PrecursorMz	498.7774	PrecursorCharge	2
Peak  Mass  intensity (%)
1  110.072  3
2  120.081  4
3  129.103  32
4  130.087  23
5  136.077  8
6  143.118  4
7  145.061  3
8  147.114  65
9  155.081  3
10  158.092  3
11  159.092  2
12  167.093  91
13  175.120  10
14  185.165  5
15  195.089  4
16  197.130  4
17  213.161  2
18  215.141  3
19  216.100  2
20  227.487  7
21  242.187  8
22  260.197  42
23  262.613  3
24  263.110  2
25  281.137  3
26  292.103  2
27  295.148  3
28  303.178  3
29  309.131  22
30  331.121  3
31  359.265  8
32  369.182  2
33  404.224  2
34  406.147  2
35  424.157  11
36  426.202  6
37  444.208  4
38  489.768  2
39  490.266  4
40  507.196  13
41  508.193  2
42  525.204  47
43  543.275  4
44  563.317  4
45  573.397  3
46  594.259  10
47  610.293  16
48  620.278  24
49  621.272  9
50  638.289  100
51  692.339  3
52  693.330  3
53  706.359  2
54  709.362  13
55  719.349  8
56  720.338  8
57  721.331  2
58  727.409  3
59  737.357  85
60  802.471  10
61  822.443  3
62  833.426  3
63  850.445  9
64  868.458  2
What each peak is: {"147.114": "y1", "260.197": "y2", "359.265": "y3", "573.397": "y5", "802.471": "y7", "195.089": "b1", "309.131": "b2", "424.157": "b3", "525.204": "b4", "263.110": "b4++", "638.289": "b5", "737.357": "b6", "369.182": "b6++", "850.445": "b7", "129.103": "y1-H2O", "130.087": "y1-NH3", "242.187": "y2-H2O", "292.103": "b2-NH3", "406.147": "b3-H2O", "507.196": "b4-H2O", "620.278": "b5-H2O", "719.349": "b6-H2O", "720.338": "b6-NH3", "833.426": "b7-NH3", "167.093": "a1", "281.137": "a2", "610.293": "a5", "709.362": "a6", "822.443": "a7", "489.768": "p-H2O++", "490.266": "p-NH3++", "185.165": "int IV-CO", "213.161": "int IV", "444.208": "int NDTI", "110.072": "imm. H"}
Assignment: [+57.0215]-HNDTIVLK (confidence 0.85)
PTMs: carbamidomethylation on the N-terminus | Formula: C43H73N13O14 | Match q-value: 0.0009 | Order not shown by the fragments: none

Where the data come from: Protein cleavage by trypsin. Acquisition: HCD on Q Exactive HF.